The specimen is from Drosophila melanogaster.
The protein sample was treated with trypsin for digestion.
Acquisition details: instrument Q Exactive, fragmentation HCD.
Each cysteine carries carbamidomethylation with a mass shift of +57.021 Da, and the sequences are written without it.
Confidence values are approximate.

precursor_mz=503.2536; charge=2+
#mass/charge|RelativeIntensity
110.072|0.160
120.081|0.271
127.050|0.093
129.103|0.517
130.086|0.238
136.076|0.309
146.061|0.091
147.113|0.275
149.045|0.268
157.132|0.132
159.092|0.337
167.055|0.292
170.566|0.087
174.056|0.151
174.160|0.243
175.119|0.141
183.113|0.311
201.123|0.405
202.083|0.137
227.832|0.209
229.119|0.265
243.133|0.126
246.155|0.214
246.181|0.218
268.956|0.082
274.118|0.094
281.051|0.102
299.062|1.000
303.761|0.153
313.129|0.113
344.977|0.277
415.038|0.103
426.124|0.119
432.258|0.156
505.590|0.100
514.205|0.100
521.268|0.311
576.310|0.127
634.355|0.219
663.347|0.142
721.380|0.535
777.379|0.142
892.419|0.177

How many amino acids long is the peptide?
9 residues.

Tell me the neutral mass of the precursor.
Result 1004.493 Da; calc: (m/z − 1.00728) × 2.

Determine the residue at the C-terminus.
Lysine (K)

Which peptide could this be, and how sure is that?
LDNSGSWVK
Confidence in the match: very high

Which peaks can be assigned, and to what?
147.113 y1
246.181 y2
432.258 y3
576.310 y5
663.347 y6
777.379 y7
892.419 y8
229.119 b2
129.103 y1-18
130.086 y1-17
201.123 a2
159.092 Imm-W

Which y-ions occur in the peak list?
y1, y2, y3, y5, y6, y7 and y8.

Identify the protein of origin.
Bent, isoform F (bt, D1YSG0), residues 6990 to 6998.

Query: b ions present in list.
b2.